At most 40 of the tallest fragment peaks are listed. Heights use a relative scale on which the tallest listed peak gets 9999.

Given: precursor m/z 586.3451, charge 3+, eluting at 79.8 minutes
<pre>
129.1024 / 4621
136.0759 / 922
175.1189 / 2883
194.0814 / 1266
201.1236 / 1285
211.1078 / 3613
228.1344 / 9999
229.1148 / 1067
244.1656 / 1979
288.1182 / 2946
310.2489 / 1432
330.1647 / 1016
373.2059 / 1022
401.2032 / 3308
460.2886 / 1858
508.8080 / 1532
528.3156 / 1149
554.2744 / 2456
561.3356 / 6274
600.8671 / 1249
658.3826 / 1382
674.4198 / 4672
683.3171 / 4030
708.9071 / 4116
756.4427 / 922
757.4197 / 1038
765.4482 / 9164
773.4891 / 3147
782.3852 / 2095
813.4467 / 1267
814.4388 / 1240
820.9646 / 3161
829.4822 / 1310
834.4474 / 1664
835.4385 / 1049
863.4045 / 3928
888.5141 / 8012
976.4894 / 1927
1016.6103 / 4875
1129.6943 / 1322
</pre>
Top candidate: VQITDALKDVITSVVR 99%
Modified residues: none
Formula: C77H137N21O25
Monoisotopic mass: 1756.0094 Da
Precursor mass error: +2.3 ppm
Share of listed intensity explained: 68%
Observed mass: 1756.013 Da
Fragment assignments: 175.1189 (y_1) | 211.1078 (b_2-NH3) | 228.1344 (b_2) | 288.1182 (int. TDA) | 330.1647 (int. ITD) | 401.2032 (int. ITDA) | 460.2886 (y_4) | 508.8080 (y_9++) | 561.3356 (y_5) | 600.8671 (y_11++) | 658.3826 (y_12++) | 674.4198 (y_6) | 708.9071 (y_13++) | 756.4427 (y_14-H2O++) | 765.4482 (y_14++) | 773.4891 (y_7) | 820.9646 (y_15-NH3++) | 829.4822 (y_15++) | 888.5141 (y_8) | 1016.6103 (y_9) | 1129.6943 (y_10)
Further peaks fit a co-eluting peptide: ERPFFGELVEFMTR/3 at m/z 586.63, with 554.2744 (y_4) | 683.3171 (y_5) | 782.3852 (y_6) | 863.4045 (b_7) | 976.4894 (b_8)

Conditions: Sampled organism(s): Maribacter sp. MAR_2009_72. Sample details: strain: MAR_2009_72 (DSM 29384); material: cells; medium: HaHa_100V with 0.3 g/L casamino acids; treatment: galactose; dose: 2 g/L; time: harvest at OD600 0.25. Protein digestion was performed with trypsin. Recorded with HCD fragmentation (instrument: Q Exactive HF).